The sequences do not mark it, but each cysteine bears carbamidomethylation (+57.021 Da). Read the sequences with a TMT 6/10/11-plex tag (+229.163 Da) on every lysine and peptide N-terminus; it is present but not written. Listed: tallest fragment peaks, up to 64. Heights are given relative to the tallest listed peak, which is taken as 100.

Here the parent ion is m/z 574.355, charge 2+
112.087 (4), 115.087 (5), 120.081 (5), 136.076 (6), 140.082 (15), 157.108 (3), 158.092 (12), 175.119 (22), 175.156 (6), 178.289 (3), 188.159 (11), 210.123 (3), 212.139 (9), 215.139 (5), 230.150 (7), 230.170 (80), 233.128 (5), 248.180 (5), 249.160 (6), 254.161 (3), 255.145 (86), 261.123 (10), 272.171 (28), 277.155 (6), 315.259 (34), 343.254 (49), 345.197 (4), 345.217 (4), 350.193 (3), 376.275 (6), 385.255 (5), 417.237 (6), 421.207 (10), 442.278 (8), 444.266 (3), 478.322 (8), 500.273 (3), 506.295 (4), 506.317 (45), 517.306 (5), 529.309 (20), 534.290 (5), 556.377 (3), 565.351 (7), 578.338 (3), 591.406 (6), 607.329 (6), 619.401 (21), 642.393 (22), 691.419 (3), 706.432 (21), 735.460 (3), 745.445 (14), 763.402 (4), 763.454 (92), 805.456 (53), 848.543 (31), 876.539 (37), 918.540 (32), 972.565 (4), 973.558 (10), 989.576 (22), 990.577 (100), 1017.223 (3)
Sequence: LYISGLPR
Match confidence: high
PTMs: only the fixed ones
Molecular formula: C51[13C]4H91N12[15N]O13
Explained intensity: 70%
Bond coverage: 7 of 7
Precursor neutral mass: 1146.695 Da
Termini: one end was not made by the enzyme
What each peak is:
ion	m/z
immonium R-NH3	112.087
immonium Y	136.076
y1-H2O+	157.108
y1-NH3+	158.092
y1+	175.119
tag ion	230.170
internal-YI-CO	249.160
y2-H2O+	254.161
y2-NH3+	255.145
y2+	272.171
internal-YI	277.155
a1+	315.259
b1+	343.254
y3+	385.255
internal-YISG	421.207
y4+	442.278
a2+	478.322
b2+	506.317
y5+	529.309
prec-H2O++	565.351
a3+	591.406
b3+	619.401
y6+	642.393
b4+	706.432
a5+	735.460
b5-H2O+	745.445
b5+	763.454
y7+	805.456
a6+	848.543
b6+	876.539

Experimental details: The specimen is from Mus musculus. Recorded for this sample: strain: C57BL/6J; genotype: wild type. Digestion enzyme: trypsin. The mass spectrometer used for acquisition was Orbitrap Fusion Lumos.